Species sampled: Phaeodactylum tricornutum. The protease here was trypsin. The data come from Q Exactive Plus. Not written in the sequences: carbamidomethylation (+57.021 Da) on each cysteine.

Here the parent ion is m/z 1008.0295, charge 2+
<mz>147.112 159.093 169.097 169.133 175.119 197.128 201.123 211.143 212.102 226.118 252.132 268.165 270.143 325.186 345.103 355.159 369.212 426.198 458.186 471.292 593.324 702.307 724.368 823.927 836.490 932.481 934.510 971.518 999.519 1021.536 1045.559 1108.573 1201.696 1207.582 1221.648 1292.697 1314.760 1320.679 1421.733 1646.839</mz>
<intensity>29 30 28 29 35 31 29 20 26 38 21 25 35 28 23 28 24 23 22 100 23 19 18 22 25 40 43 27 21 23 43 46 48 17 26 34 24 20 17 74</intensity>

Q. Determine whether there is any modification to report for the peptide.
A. The answer is no.

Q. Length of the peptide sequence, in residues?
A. 19 amino acid residues.

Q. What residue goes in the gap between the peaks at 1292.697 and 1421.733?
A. With a residue mass of 129.043, glutamate (E) matches the gap of 129.036.

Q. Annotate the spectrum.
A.
| m/z | ion |
|---|---|
| 147.112 | y1 |
| 593.324 | y5 |
| 724.368 | y6 |
| 934.510 | y8 |
| 1021.536 | y9 |
| 1108.573 | y10 |
| 1221.648 | y11 |
| 1292.697 | y12 |
| 1421.733 | y13 |
| 1646.839 | y15 |
| 823.927 | y15++ |
| 197.128 | b2 |
| 268.165 | b3 |
| 369.212 | b4 |
| 169.133 | a2 |
| 999.519 | prec-NH3++ |
| 252.132 | internal PAT-H2O |
| 270.143 | internal PAT |
| 355.159 | internal PQE |
| 426.198 | internal PQEA |

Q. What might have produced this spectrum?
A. VPATPQEALSSPLMGLFEK
Probability correct: 0.99

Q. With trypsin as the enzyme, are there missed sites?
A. Missed sites: 0.

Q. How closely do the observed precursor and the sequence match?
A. theoretical_mz=1008.0295; error=0.0 ppm.

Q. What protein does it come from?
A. Rab GDP dissociation inhibitor (PTTT1_LOCUS21044, A0A8J9S678), residues 121 to 139.